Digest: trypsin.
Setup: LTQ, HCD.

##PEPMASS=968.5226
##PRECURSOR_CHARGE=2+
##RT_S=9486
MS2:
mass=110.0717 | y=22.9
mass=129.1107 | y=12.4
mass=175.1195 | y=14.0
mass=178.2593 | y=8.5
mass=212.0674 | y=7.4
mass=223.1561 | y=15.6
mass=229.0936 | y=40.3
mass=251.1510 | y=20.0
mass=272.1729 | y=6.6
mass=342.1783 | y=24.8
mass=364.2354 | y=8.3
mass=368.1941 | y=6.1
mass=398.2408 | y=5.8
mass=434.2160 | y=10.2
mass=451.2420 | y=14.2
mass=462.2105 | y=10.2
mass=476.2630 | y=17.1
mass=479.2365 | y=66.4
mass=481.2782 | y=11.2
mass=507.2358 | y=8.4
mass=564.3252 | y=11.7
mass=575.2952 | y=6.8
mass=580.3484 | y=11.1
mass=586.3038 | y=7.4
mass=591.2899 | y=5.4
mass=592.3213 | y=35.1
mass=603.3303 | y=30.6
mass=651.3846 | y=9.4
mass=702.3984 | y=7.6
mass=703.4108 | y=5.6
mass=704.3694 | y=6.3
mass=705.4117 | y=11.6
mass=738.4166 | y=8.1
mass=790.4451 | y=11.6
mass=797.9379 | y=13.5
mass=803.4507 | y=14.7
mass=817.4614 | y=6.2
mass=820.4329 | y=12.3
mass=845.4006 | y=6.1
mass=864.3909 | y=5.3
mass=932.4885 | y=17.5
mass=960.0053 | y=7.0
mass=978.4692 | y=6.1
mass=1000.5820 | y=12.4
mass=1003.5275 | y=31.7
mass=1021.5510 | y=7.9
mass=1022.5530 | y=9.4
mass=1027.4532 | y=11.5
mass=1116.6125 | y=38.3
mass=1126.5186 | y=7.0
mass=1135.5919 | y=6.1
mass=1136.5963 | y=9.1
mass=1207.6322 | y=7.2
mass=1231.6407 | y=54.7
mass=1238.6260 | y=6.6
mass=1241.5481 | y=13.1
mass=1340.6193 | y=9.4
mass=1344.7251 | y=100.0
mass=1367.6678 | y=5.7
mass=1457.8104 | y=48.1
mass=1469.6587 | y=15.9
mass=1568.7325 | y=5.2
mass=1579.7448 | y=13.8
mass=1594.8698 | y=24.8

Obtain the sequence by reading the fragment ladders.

The precursor's neutral mass is 1935.031 Da, given m/z 968.5226 and charge 2+.

The y series is read from the C-terminus and starts from water plus a proton (19.018):
y1 175.1195: +156.1017 = R
y(n) 603.3303: +428.2108 = a gap (residues unknown)
y(n) 702.3984: +99.0681 = V
y(n) 803.4507: +101.0523 = T
y(n) 932.4885: +129.0378 = tentatively E
y(n) 1003.5275: +71.0390 = A
y(n) 1116.6125: +113.0850 = L/I
y(n) 1231.6407: +115.0282 = D
y(n) 1344.7251: +113.0844 = L/I
y(n) 1457.8104: +113.0853 = L/I
y(n) 1594.8698: +137.0594 = H
Step from the final y ion to the whole peptide (MH+): 341.17 = a gap (residues unknown)

The b ladder begins at 1.007 (a proton) and is read from the N-terminus:
b2 229.0936: +228.0863 = a gap that could be M + P, or N + N
b3 342.1783: +113.0847 = L/I
b4 479.2365: +137.0582 = H
b5 592.3213: +113.0848 = L/I
b6 705.4117: +113.0904 = L/I
b7 820.4329: +115.0212 = D

Sequence with mass gaps: (228.0863 Da)LHLLDLA(129.0378 Da)TV(428.2108 Da)R. Mass does not tell L from I, so L stands for either.

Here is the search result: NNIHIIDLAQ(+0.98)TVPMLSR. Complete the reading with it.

Gap 228.0863 -> NN (228.086)
Gap 129.0378 -> Q(+0.98) (129.043)
Gap 428.2108 -> PMLS (428.209)
Total: 1935.025 Da calculated, 1935.031 Da from the precursor.

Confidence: very strong
What each peak is: y1 (175.12), y5 (603.33), y6 (702.40), y7 (803.45), y8 (932.49), y9 (1003.53), y10 (1116.61), y11 (1231.64), y12 (1344.73), y13 (1457.81), y14 (1594.87), y14++ (797.94), b2 (229.09), b3 (342.18), b4 (479.24), b5 (592.32), b6 (705.41), b7 (820.43), y5-NH3 (586.30), b2-NH3 (212.07), b4-NH3 (462.21), b5-NH3 (575.30), a4 (451.24), a5 (564.33), precursor-NH3++ (960.01), IH-CO internal (223.16), IH internal (251.15), IHI internal (364.24), imm. H (110.07)